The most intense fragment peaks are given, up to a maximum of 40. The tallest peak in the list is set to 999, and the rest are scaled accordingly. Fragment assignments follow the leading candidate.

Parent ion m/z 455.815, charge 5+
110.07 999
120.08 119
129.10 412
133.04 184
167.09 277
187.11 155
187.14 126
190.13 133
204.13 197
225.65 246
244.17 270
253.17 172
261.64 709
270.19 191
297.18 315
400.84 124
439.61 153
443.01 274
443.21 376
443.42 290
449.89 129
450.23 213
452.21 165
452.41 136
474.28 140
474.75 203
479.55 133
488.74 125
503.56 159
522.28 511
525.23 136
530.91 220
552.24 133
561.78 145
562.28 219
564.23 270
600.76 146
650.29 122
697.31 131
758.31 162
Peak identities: 244.17 is y(2), 564.23 is y(4), 758.31 is y(6), 600.76 is y(9) 2+, 400.84 is y(9) 3+, 650.29 is y(10) 2+, 479.55 is y(11) 3+, 552.24 is y(13) 3+, 270.19 is b(2), 204.13 is b(3) 2+, 522.28 is b(4), 261.64 is b(4) 2+, 488.74 is b(8) 2+, 129.10 is y(1)-H2O, 253.17 is b(2)-NH3, 443.01 is precursor-CH4SO 5+, 452.21 is precursor-H2O 5+, 452.41 is precursor-NH3 5+, 110.07 is imm H, 120.08 is imm F, 133.04 is imm C(cam), 443.21 is precursor-CH4SO 5+ M+1, 443.42 is precursor-CH4SO 5+ M+2
Candidate sequences:
* LRHDVM[+15.9949]AHVH[+57.0215]TFGHC[+57.0215]C[+57.0215]PK (prob. 55%)
* LRHDVM[+15.9949]AHVHTFGH[+57.0215]C[+57.0215]C[+57.0215]PK (prob. 15%)
The peaks do not settle the modification site.

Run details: The analysed material came from Homo sapiens. For digestion, trypsin was used. The instrument was Q Exactive, and the fragmentation method was HCD.